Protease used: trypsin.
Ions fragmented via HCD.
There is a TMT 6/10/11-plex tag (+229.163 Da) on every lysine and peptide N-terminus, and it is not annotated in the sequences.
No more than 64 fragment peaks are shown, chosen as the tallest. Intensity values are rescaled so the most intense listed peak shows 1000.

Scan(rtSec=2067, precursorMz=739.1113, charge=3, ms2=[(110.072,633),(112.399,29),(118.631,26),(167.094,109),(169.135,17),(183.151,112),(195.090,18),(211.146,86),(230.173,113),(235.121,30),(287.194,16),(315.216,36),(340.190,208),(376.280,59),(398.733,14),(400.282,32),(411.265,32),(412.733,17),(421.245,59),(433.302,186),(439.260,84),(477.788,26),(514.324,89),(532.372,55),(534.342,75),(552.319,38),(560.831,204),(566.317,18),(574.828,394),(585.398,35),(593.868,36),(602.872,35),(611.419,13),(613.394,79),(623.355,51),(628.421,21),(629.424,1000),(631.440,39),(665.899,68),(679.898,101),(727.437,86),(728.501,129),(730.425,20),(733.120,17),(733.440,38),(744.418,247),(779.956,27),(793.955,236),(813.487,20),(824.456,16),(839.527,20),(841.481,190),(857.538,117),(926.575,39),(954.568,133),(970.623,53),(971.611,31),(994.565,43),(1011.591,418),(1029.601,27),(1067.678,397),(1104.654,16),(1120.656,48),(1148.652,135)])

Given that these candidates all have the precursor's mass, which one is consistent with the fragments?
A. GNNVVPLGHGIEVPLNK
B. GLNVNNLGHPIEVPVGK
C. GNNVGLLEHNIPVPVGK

(B)

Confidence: confident, 99%
Annotated peaks: imm H = 110.072, int GH-CO = 167.094, int PI-CO = 183.151, int GH = 195.090, int PI = 211.146, cleaved tag = 230.173, int HP = 235.121, b(1) = 287.194, y(4)++ = 315.216, int PIE = 340.190, y(1) = 376.280, b(2) = 400.282, y(2) = 433.302, int PIEV = 439.260, b(3) = 514.324, y(3) = 532.372, y(8)++ = 534.342, b(9)-NH3++ = 566.317, b(9)++ = 574.828, a(4) = 585.398, y(9)-H2O++ = 593.868, y(9)++ = 602.872, b(4) = 613.394, b(10)++ = 623.355, y(4) = 629.424, b(11)++ = 679.898, b(5) = 727.437, y(5) = 728.501, p-NH3+++ = 733.440, b(12)++ = 744.418, b(13)++ = 793.955, a(6) = 813.487, b(6)-NH3 = 824.456, y(6)-H2O = 839.527, b(6) = 841.481, y(6) = 857.538, a(7) = 926.575, b(7) = 954.568, y(7) = 970.623, b(8)-NH3 = 994.565, b(8) = 1011.591, y(8) = 1067.678, a(9) = 1120.656, b(9) = 1148.652